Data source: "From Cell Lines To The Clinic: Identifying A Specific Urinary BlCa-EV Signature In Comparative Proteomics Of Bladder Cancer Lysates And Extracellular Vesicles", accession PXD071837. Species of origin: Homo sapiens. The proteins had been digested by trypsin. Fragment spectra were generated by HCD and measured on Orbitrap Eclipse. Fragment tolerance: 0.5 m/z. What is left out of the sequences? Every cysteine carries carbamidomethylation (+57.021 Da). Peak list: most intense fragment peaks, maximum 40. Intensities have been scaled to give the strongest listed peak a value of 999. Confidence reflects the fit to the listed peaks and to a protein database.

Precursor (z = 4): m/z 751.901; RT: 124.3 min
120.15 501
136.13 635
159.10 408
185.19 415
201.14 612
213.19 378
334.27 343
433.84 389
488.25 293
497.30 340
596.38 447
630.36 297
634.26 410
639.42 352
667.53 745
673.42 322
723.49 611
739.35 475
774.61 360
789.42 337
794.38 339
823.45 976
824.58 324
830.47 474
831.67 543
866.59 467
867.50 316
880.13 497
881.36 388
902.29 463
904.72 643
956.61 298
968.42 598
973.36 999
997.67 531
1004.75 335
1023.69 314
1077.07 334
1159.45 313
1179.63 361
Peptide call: RIVQVAQAMSLTEDVLAAALADHLPEDK
Probability correct: 90%
Backbone bonds with an ion: 11 of 27 | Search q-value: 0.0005 | Species: Homo sapiens | Order not fixed by the main ion series: R1-V3, Q7-A8, S10-L11, T12-E13, D14-A17, A18-A21, D22-L24, P25-K28
Matched peaks: b6+ at 667.53; y17++ at 904.72; b9+ at 997.67; b8+ at 866.59; b5+ at 596.38; b3++ at 185.19; b8++ at 433.84; y11+ at 1179.63; b6++ at 334.27; b4+ at 497.30; y15++ at 789.42; y19++ at 1004.75; b21++ at 1077.07; b8+ isotope at 867.50; y4+ at 488.25